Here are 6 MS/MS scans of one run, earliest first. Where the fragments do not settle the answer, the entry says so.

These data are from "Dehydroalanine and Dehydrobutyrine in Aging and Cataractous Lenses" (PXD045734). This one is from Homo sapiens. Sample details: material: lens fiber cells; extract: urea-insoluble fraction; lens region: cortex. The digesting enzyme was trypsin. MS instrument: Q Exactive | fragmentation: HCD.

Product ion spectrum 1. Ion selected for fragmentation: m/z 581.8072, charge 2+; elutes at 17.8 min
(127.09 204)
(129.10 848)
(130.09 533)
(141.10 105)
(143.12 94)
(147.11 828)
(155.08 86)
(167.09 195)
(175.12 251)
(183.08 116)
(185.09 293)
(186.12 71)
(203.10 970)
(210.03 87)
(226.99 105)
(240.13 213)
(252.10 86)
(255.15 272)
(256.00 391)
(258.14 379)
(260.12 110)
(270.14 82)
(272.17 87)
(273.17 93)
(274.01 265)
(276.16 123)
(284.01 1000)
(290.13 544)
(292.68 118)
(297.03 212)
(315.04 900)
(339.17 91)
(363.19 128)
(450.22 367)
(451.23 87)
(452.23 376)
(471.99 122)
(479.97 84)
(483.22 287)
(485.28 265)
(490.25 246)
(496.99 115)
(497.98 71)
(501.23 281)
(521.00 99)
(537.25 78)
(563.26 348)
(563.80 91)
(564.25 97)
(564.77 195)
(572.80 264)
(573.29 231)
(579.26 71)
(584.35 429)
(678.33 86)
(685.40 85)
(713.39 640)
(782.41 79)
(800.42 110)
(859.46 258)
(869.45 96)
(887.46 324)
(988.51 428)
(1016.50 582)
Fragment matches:
m/z 129.10: y1-H2O
m/z 130.09: y1-NH3
m/z 147.11: y1
m/z 258.14: y2-H2O
m/z 276.16: y2
m/z 290.13: y5²⁺
m/z 292.68: b5²⁺
m/z 363.19: y3
m/z 450.22: y4
m/z 485.28: b4
m/z 572.80: p-H2O²⁺
m/z 573.29: p-NH3²⁺
m/z 579.26: y5
m/z 584.35: b5
m/z 678.33: y6
m/z 685.40: a6
m/z 713.39: b6
m/z 782.41: b7-H2O
m/z 800.42: b7
m/z 859.46: a8
m/z 869.45: b8-H2O
m/z 887.46: b8
m/z 988.51: a9
m/z 1016.50: b9
Proposed peptide: [Carbamidomethyl]-RATVVESSEK
Conf.: tentative
Other contenders: none found

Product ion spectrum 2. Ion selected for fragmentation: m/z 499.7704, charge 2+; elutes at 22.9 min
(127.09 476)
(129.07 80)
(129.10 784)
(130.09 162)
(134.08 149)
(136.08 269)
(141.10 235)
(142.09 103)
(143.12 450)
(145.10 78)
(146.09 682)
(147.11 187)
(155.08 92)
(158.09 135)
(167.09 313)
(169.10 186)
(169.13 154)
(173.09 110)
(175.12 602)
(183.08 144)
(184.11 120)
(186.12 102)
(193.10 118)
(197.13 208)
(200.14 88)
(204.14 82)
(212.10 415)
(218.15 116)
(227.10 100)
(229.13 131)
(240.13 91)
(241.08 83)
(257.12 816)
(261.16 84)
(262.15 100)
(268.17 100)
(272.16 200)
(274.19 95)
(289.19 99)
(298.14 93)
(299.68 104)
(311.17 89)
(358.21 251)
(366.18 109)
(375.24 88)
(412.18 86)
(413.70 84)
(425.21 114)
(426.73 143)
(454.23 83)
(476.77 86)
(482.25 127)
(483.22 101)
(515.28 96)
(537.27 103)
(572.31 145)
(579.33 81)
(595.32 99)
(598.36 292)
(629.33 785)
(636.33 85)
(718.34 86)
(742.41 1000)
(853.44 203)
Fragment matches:
m/z 129.07: b1
m/z 129.10: y1-H2O
m/z 130.09: y1-NH3
m/z 147.11: y1
m/z 200.14: y2-H2O
m/z 212.10: int GGP
m/z 218.15: y2
m/z 229.13: a2
m/z 257.12: b2
m/z 272.16: y3-NH3
m/z 289.19: y3
m/z 298.14: int PEA
m/z 426.73: y9-H2O²⁺
m/z 515.28: y5
m/z 572.31: y6
m/z 629.33: y7
m/z 742.41: y8
m/z 853.44: y9-NH3
Proposed peptide: [Carbamidomethyl]-AQLGGPEAAK
Conf.: fairly confident
Other contenders: none found

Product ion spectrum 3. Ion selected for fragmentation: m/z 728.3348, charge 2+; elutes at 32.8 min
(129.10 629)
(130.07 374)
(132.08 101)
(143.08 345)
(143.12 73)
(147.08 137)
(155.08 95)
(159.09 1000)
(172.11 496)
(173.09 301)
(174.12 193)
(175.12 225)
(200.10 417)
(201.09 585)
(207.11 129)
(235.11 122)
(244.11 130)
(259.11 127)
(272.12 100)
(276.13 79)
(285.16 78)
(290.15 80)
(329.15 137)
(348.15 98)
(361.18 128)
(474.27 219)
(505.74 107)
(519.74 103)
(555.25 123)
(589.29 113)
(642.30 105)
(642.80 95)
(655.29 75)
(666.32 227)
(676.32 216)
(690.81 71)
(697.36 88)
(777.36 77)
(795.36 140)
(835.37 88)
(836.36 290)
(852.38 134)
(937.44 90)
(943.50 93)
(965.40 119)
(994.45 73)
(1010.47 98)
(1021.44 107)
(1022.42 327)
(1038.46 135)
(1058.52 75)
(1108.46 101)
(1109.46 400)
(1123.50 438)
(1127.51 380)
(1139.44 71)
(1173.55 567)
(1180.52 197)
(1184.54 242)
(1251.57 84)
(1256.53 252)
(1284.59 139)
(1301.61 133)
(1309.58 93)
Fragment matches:
m/z 143.08: b2
m/z 147.08: y2
m/z 159.09: imm W
m/z 272.12: b3
m/z 655.29: b12²⁺
m/z 666.32: int PERPAD
m/z 690.81: b13²⁺
m/z 937.44: b9
m/z 1123.50: b11
m/z 1184.54: y11
m/z 1309.58: b12
Proposed peptide: AAEPERPADEGWAG
Conf.: tentative
Other contenders: none found

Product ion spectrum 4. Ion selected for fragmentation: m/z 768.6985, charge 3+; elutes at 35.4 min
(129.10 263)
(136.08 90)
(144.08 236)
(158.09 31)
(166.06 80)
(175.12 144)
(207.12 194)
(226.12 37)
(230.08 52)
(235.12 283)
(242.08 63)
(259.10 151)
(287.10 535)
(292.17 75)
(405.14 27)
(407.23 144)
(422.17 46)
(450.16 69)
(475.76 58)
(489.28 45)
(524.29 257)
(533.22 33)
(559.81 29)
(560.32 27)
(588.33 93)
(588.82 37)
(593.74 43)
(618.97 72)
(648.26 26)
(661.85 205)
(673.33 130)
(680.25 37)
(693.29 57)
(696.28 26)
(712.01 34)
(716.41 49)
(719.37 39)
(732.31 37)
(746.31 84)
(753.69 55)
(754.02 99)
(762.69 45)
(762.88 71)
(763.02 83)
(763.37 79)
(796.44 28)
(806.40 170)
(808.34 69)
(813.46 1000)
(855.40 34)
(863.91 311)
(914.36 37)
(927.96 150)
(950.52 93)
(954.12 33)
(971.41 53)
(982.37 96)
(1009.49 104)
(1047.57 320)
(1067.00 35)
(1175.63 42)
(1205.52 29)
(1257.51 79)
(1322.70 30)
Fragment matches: none made
Proposed peptide: no peptide assigned

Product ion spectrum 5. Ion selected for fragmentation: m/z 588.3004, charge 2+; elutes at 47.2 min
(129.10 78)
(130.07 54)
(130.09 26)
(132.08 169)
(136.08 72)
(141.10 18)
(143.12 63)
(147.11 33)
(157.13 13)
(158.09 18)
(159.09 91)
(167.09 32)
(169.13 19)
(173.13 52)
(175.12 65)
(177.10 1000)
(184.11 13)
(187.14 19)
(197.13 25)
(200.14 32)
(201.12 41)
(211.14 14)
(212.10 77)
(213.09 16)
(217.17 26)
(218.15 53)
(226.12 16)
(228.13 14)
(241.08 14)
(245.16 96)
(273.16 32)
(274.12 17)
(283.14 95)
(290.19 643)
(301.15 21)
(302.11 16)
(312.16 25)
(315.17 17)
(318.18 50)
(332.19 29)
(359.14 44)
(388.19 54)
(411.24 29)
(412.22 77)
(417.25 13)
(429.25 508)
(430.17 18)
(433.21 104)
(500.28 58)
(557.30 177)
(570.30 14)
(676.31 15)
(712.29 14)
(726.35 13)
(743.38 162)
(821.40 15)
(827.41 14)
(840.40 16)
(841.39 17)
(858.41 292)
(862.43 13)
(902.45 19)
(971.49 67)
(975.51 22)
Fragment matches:
m/z 129.10: y1-H2O
m/z 130.09: y1-NH3
m/z 147.11: y1
m/z 159.09: imm W
m/z 177.10: a1
m/z 184.11: int PN-CO
m/z 200.14: y2-H2O
m/z 201.12: y2-NH3
m/z 212.10: int PN
m/z 218.15: y2
m/z 226.12: int GAP
m/z 274.12: int DW-CO
m/z 283.14: int APN
m/z 290.19: a2
m/z 302.11: int DW
m/z 318.18: b2
m/z 332.19: y3
m/z 359.14: int DWG
m/z 412.22: y4-NH3
m/z 429.25: y4
m/z 430.17: int DWGA
m/z 433.21: b3
m/z 500.28: y5
m/z 557.30: y6
m/z 676.31: b5
m/z 726.35: y7-NH3
m/z 743.38: y7
m/z 840.40: y8-H2O
m/z 841.39: y8-NH3
m/z 858.41: y8
m/z 971.49: y9
Proposed peptide: [Carbamidomethyl]-FLDWGAPNAK
Conf.: fairly confident
Other contenders: none found

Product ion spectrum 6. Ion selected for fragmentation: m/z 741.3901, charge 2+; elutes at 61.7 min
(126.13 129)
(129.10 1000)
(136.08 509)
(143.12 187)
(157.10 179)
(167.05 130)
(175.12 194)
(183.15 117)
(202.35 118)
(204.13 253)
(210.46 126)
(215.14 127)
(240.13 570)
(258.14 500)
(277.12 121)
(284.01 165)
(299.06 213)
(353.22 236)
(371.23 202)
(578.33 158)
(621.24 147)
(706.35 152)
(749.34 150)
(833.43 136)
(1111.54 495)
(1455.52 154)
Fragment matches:
m/z 129.10: a1
m/z 157.10: b1
m/z 204.13: y2
m/z 215.14: int TI
m/z 240.13: b2-H2O
m/z 258.14: b2
m/z 277.12: int FE
m/z 353.22: b3-H2O
m/z 371.23: b3
m/z 578.33: y5
m/z 1111.54: y9
Proposed peptide: [Carbamyl]-LTIFEQENFLGK
Conf.: tentative
Other contenders: none found